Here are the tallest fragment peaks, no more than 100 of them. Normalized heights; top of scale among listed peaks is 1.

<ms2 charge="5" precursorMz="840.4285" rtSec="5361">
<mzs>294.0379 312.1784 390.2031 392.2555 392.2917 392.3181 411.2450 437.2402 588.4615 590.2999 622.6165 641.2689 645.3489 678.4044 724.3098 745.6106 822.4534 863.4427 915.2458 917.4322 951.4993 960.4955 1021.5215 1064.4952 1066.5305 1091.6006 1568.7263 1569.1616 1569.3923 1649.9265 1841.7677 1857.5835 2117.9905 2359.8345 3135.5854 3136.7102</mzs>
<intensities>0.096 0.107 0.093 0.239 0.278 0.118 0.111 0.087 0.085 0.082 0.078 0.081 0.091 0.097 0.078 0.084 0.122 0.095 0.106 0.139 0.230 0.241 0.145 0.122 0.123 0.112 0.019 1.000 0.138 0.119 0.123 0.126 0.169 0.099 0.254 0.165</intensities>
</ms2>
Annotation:
960.4955: b9-H2O
951.4993: y9
1066.5305: y10
822.4534: y8
1091.6006: b10
411.2450: y3
312.1784: y2
678.4044: y6
437.2402: b8-H2O^2+
Putative peptide: KYSVWIGGSILASLSTFQQMWISKQEYDESGPGIVHR
Reliability: about even
Runners-up: none
Precursor neutral mass: 4197.106 Da

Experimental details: Derived from Schistosoma mansoni. Experimental condition: material: esophageal fragment; time: adult, 45 days after mouse infection. Protease: trypsin.